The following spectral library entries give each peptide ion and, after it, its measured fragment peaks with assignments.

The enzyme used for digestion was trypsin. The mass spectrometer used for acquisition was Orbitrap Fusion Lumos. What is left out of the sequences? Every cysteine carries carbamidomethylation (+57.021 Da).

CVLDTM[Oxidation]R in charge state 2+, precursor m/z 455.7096
113.071 7
120.081 13
129.102 29
130.086 5
131.081 22
133.043 11 a1
141.065 6
141.102 8
147.112 14
153.065 4
157.097 6
159.076 14
161.038 5
165.102 15
169.097 4
175.118 5 y1
185.165 4
187.089 6
198.087 27
199.181 8
214.101 4
215.084 13
216.097 3
226.119 2
230.149 2
232.111 84 a2
248.160 10
260.106 13 b2
269.160 6
282.142 4
287.170 12
307.142 8
308.107 4
308.145 12
309.106 11
316.162 2
335.191 18
348.191 2
359.203 14 y3-CH4SO
410.206 3
414.704 3
423.200 10 y3
450.195 2
474.231 17 y4-CH4SO
482.257 5
538.227 10 y4
539.288 8
560.286 5
578.293 4
581.304 3
587.313 69 y5-CH4SO
596.302 100
604.326 5
605.330 10
633.294 2
651.311 33 y5
678.351 3
686.391 6
695.370 13
717.411 3
718.417 12
752.391 42
821.411 2
839.422 16
P(correct): 0.95

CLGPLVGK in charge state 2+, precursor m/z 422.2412
110.071 16
112.112 12
120.080 22
127.086 9
129.065 11
129.102 26 y1-H2O
130.086 7 y1-NH3
133.043 24 a1
136.075 8
141.102 20
144.011 5
147.112 10 y1
148.149 6
155.081 12
155.117 10
158.093 5
161.002 27
161.037 10
169.097 25
175.118 22
176.972 9
183.148 30
199.180 19
201.105 7
204.134 35 y2
211.144 16
216.098 12
225.195 13
228.172 6
229.100 27
240.171 6
246.126 100 a2
257.097 5
259.139 6
268.165 32 LGP internal
268.940 5
274.123 5 b2
303.202 18 y3
318.143 10
331.143 5 b3
333.186 25
338.207 6
339.238 18
367.232 7 GPLV internal
376.238 4
386.251 7
416.286 6 y4
446.272 11
447.272 41
480.256 13
513.341 7 y5
559.356 12
560.355 39
561.359 51
570.360 50 y6
590.343 7
616.334 8
627.323 27
673.444 12
674.445 40
683.448 8 y7
771.493 7
825.696 4
829.781 5
P(correct): 0.99

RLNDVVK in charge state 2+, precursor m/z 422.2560
101.107 2 K immonium
110.071 2
112.087 1 R-NH3 immonium
129.102 43 y1-H2O
130.086 19 y1-NH3
147.113 25 y1
171.149 1
173.128 16
175.119 13
180.113 2
181.097 1
183.149 9
200.175 1
201.123 6
208.108 3
209.092 2
210.159 2
211.144 3
228.170 3 y2-H2O
243.134 1
246.181 7 y2
249.160 2
250.135 2 b4++
269.124 1
270.193 1 b2
282.180 2
287.134 3
303.213 10
304.162 1
310.177 2
314.207 1
323.186 2
345.250 2 y3
379.729 1
384.235 4 b3
400.219 3
409.233 5
413.741 1 p-NH3++
417.243 6
427.277 6
482.234 8 b4-NH3
499.261 100 b4
515.257 1
516.313 5
532.282 6
553.308 2
570.338 5 a5
573.336 3
581.298 2 b5-NH3
582.314 1
597.347 2
598.330 48 b5
617.361 54
628.341 1
645.367 12
652.376 1
669.403 17 a6
697.401 15 b6
714.424 1
715.410 1
716.427 26
726.407 2
827.491 2
843.504 18 p
P(correct): 0.99

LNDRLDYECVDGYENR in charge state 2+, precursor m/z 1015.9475
112.086 1 R-NH3 immonium
136.075 3 Y immonium
158.092 1 y1-NH3
175.119 6 y1
180.490 1
183.111 1
228.134 1 b2
255.107 3
272.134 4 y2-NH3
289.161 10 y2
292.318 1
309.002 1
366.135 1
369.150 1
401.177 1 y3-NH3
418.206 1 y3
439.138 1
465.206 1
482.236 2 b4-NH3
499.261 3 b4
616.518 1
621.258 1 y5-NH3
638.288 34 y5
710.335 1
727.371 14 b6
753.315 4 y6
852.383 1 y7
991.466 1
995.358 1
1008.426 2
1012.410 4 y8
1019.474 4 b8
1141.448 2 y9
1250.564 3
1295.982 1
1304.515 12 y10
1321.620 1
1393.596 22 b11
1419.522 2
1420.549 2
1533.608 2
1688.732 13 y13
2013.854 7
2030.879 100 p
P(correct): 0.99

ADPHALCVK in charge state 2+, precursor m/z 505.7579
110.071 5 H immonium
129.102 9 y1-H2O
130.086 4 y1-NH3
133.043 2 C(cam) immonium
141.066 5
147.113 9 y1
159.076 4 a2
162.102 1
166.061 6
187.071 3 b2
207.124 6 PH-CO internal
209.104 2 HA internal
235.118 26 PH internal
246.180 3 y2
274.123 1 LC internal
276.142 1
279.109 3
290.137 2
306.154 4 PHA internal
345.158 5 ALC internal
353.220 1
389.200 1
393.188 2 a4
406.211 5 y3
419.239 2 PHAL internal
421.182 2 b4
482.217 2 HALC internal
488.263 1
492.217 3 b5
519.295 10 y4
551.275 2
579.269 5 PHALC internal
581.284 3
590.332 43 y5
605.302 1 b6
650.341 1
678.336 4 PHALCV internal
688.377 2
727.389 80 y6
737.374 16
765.335 2 b7
806.433 6
824.442 100 y7
939.469 2 y8
P(correct): 0.99

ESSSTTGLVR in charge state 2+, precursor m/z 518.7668
102.054 10 a1
103.825 3
110.071 5
121.076 3
126.054 6
129.065 13
129.102 10
129.268 4
130.086 6
131.770 4
135.188 4
143.081 8
147.076 8
147.112 10
151.432 5
153.066 11
157.061 6
159.076 4 TG internal
171.076 33
175.118 23 y1
178.189 6
181.060 6
185.091 5
189.086 20 a2
199.070 26 b2-H2O
204.134 8
217.082 9 b2
268.094 6
273.173 5 y5++
274.104 10
274.188 13 y2
282.180 10
286.103 11 b3-H2O
303.203 16
309.121 6
317.218 24
327.130 6
337.112 7
345.177 8
349.200 21
387.273 6 y3
392.719 19
393.227 5
419.205 6
444.292 61 y4
455.264 6
545.338 100 y5
646.386 65 y6
697.396 18
733.416 53 y7
748.371 8
784.432 7
820.453 67 y8
907.489 10 y9
P(correct): 0.99